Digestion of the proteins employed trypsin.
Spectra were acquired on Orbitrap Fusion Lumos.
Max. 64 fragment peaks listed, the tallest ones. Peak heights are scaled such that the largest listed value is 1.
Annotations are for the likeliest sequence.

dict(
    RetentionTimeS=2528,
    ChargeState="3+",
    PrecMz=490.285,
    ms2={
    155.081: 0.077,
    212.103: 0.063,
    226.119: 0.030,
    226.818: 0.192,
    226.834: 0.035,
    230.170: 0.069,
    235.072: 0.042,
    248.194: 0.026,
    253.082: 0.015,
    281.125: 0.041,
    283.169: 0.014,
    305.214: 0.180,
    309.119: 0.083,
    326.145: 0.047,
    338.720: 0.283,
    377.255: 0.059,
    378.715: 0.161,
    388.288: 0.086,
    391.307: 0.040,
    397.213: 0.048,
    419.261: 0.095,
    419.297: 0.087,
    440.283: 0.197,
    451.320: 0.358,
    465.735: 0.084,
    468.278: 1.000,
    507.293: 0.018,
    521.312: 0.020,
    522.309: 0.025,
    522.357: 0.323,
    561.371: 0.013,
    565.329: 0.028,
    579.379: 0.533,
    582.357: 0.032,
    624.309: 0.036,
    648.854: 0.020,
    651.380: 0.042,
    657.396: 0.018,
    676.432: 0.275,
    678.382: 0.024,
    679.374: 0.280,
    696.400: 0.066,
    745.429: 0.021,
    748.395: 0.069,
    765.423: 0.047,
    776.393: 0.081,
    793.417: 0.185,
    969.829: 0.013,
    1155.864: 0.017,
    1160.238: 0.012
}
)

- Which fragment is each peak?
  468.28 -> b1, 579.38 -> y3, 451.32 -> y1, 522.36 -> y2, 338.72 -> y4 2+, 679.37 -> b3, 676.43 -> y4, 440.28 -> a1, 793.42 -> b4, 305.21 -> whole tag, 776.39 -> b4-NH3, 155.08 -> int. PG, 212.10 -> int. PN, 326.15 -> int. PNN, 765.42 -> a4, 651.38 -> a3, 226.12 -> int. PGA, 565.33 -> b2, 561.37 -> y3-H2O

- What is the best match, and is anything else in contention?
  * [TMTpro]-YPNNPGAK[TMTpro] (almost certain)